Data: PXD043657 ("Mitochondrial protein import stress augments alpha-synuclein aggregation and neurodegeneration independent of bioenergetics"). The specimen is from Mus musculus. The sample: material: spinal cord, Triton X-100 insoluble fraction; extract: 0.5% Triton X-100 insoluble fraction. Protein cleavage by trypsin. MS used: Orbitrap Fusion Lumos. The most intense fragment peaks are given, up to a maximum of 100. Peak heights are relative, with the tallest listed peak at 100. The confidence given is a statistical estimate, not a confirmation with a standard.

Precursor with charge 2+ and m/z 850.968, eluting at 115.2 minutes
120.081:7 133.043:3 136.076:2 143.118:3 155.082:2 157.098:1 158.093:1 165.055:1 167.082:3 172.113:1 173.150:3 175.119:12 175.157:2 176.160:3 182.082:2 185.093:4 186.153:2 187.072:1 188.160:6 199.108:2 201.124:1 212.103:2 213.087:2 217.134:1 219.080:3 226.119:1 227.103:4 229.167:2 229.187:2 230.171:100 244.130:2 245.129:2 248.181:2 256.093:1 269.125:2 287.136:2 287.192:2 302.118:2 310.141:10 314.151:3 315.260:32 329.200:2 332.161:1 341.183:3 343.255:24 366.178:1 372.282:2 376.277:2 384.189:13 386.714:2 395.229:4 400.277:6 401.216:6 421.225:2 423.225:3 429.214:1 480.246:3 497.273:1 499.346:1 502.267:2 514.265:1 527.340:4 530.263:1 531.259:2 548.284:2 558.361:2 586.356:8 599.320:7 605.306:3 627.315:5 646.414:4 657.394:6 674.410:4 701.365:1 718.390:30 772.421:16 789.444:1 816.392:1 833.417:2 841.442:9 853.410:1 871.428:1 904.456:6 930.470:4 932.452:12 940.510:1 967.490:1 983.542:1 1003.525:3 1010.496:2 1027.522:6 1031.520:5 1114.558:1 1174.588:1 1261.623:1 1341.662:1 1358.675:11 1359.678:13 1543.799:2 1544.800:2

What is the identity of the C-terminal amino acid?
Arginine, R.

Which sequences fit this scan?
[TMT6plex]-IPSFPPDLGFPER 99%

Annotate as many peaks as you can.
175.119 (y1), 401.216 (y3), 548.284 (y4), 605.306 (y5), 718.390 (y6), 833.417 (y7), 930.470 (y8), 1027.522 (y9), 514.265 (y9^2+), 1174.588 (y10), 1261.623 (y11), 1358.675 (y12), 343.255 (b1), 527.340 (b3), 674.410 (b4), 983.542 (b7), 158.093 (y1-NH3), 287.136 (y2-NH3), 384.189 (y3-NH3), 531.259 (y4-NH3), 701.365 (y6-NH3), 816.392 (y7-NH3), 1010.496 (y9-NH3), 1341.662 (y12-NH3), 315.260 (a1), 499.346 (a3), 646.414 (a4), 310.141 (int PPD), 314.151 (int PSF-H2O), 332.161 (int PSF), 423.225 (int PPDL), 429.214 (int PSFP), 480.246 (int PPDLG), 530.263 (int PDLGF), 627.315 (int PPDLGF), 120.081 (immonium F), 230.171 (cleaved tag), 1359.678 (y12 13C)

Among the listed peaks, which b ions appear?
b1, b3, b4 and b7.